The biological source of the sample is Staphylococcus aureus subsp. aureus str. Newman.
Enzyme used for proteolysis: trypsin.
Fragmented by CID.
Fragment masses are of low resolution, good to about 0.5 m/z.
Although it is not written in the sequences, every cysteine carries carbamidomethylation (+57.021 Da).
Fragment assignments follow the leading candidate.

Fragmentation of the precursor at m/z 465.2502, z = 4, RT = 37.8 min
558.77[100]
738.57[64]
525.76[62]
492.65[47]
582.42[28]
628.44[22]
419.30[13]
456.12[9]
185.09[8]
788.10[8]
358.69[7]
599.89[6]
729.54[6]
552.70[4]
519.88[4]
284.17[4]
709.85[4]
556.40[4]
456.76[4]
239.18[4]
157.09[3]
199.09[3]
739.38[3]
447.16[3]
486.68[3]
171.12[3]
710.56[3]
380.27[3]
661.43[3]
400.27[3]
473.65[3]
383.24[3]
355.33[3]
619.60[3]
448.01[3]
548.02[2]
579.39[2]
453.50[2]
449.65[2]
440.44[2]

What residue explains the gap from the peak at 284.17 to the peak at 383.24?
The distance between the peaks is 99.07, which fits the residue mass of valine (V), 99.07.

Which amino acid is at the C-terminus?
That is lysine (K).

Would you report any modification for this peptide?
Yes: a heavy SILAC label on K18.

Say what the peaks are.
556.40: y10^2+
599.89: y11^2+ +S
628.44: y12^2+ +G
419.30: y12^3+
709.85: y13^2+ +Y
738.57: y14^2+ +G
788.10: y15^2+ +V
525.76: y15^3+
558.77: y16^3+ +V
582.42: y17^3+ +A
185.09: b2 +IA
284.17: b3 +V
383.24: b4 +V
440.44: b5 +G
157.09: a2
492.65: y9^2+ or y14^3+

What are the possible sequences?
- IAVVGYGSQGHAHAQNLK(+8.01): 0.99

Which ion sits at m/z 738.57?
The ion observed at m/z 738.57 is y14^2+. It represents the last 14 residues (GYGSQGHAHAQNLK), charge 2+.